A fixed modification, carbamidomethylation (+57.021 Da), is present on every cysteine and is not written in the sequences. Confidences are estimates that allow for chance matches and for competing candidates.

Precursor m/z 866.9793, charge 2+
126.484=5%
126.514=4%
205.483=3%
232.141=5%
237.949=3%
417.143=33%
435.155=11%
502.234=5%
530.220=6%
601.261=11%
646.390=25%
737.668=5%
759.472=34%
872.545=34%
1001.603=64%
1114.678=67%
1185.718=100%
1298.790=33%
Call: ESAM(ox)IALELLSTILGR (0.99)
Mods: oxidation on M4
Chemical formula: C75H133N19O25S
Calculated monoisotopic mass: 1731.9441 Da
Explained intensity: 94%
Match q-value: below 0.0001
Measured neutral mass: 1731.944 Da
Order not shown by the fragments: E1-M4, S11-L14, G15-R16
Labelled peaks: 1185.718 y11, 1114.678 y10, 1001.603 y9, 759.472 y7, 872.545 y8, 417.143 b4-H2O, 1298.790 y12, 646.390 y6, 601.261 b6-H2O, 435.155 b4, 530.220 b5-H2O, 232.141 y2

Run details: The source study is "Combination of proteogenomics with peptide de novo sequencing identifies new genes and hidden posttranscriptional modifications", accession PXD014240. Sample: Sordaria macrospora. Cleavage enzyme: trypsin.